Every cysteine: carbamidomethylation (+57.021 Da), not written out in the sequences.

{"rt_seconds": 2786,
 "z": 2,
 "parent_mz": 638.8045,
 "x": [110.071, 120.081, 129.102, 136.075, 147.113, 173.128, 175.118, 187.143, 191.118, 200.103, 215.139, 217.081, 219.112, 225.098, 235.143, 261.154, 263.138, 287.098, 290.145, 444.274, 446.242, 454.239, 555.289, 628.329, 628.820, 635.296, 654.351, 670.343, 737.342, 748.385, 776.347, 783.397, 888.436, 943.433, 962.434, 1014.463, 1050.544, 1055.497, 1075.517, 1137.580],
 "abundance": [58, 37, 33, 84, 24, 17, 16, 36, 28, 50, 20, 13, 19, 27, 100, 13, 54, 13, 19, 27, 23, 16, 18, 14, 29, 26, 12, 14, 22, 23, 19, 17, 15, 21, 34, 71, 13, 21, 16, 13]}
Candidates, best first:
#1 VYACEVTHQGL (prob. 99%)
Mods: only the fixed ones
Chemical formula: C55H85N15O18S
Calculated monoisotopic mass: 1275.5918 Da
Error: +2.1 ppm
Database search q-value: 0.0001
Neutral mass: 1275.594 Da
Termini: one end was not made by the enzyme
Fragment assignments:
| m/z | ion |
|---|---|
| 235.14 | a2+ |
| 136.08 | imm Y |
| 1014.46 | y9+ |
| 110.07 | imm H |
| 263.14 | b2+ |
| 943.43 | y8+ |
| 555.29 | y5+ |
| 783.40 | y7+ |
| 454.24 | y4+ |
| 654.35 | y6+ |

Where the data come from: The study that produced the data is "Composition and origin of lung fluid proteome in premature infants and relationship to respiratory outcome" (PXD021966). The specimen is from Homo sapiens. Sample conditions: material: tracheal aspirate; clinical group: intubated premature infant with lung injury. enzyme=trypsin. Recorded with HCD fragmentation (instrument: Q Exactive).